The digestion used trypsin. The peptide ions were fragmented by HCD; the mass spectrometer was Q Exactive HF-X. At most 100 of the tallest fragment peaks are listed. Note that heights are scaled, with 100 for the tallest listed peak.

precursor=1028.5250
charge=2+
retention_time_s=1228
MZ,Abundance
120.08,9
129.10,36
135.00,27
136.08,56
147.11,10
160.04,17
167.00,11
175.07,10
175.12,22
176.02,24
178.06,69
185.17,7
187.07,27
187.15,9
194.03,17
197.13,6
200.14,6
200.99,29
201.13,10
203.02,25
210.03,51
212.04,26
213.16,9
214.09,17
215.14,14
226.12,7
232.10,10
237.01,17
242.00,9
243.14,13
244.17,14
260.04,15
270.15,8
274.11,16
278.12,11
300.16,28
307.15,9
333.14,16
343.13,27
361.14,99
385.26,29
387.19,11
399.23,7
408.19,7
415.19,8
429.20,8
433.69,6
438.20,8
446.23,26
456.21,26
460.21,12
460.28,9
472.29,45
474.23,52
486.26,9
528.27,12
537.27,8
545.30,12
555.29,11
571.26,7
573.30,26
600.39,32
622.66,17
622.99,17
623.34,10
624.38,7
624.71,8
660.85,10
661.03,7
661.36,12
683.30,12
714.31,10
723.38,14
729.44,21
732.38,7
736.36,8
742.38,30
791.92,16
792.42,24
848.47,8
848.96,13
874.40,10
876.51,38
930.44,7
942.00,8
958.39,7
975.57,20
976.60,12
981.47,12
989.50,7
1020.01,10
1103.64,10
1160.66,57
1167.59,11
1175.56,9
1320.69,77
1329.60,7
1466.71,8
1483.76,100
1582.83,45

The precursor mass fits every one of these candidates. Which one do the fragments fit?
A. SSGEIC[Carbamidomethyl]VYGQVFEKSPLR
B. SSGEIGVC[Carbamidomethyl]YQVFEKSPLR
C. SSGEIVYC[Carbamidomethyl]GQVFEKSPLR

C
Count of matched b and y ions: 15 for A, 14 for B and 21 for C.

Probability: 90%
Identified fragments:
y12+	1483.76
b4+	361.14
y11+	1320.69
y10+	1160.66
imm Y	136.08
b5+	474.23
y13+	1582.83
y4+	472.29
y7+	876.51
y5+	600.39
y12++	742.38
y3+	385.26
internal GEI	300.16
b4-H2O+	343.13
internal GE	187.07
b6+	573.30
b5-H2O+	456.21
a5+	446.23
y13++ 13C	792.42
y1+	175.12
y6+	729.44
y8+	975.57
b3-H2O+	214.09
a4+	333.14
internal SGE	274.11
y13++	791.92
internal EI-CO	215.14
internal EI	243.14
a6+	545.30
y11++ 13C	661.36
b6-H2O+	555.29
internal SGEI	387.19
b2+	175.07
y9+	1103.64
b3+	232.10
y11++	660.85
parent-NH3++	1020.01
imm F	120.08
internal IV	213.16
b7+	736.36
internal IV-CO	185.17
internal GEIV	399.23